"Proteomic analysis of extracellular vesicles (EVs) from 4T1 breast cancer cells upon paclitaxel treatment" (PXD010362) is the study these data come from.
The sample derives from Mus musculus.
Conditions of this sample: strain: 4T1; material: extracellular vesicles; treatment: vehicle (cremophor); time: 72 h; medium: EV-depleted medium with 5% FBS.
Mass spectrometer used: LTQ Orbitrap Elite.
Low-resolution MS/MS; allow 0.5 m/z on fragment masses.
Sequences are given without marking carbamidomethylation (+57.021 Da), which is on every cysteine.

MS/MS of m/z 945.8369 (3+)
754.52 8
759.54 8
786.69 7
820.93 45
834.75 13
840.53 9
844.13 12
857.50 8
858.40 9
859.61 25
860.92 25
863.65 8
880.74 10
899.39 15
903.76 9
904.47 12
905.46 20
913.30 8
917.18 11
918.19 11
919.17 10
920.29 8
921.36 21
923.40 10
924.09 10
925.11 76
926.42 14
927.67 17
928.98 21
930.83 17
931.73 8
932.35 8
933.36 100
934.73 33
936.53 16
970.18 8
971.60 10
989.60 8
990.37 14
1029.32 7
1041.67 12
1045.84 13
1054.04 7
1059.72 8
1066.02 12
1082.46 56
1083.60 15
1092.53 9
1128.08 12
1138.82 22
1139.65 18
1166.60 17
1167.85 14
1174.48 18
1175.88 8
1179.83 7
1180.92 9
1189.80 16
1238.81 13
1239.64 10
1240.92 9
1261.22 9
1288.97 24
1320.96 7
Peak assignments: none
Candidate: unknown
Measured neutral mass: 2834.489 Da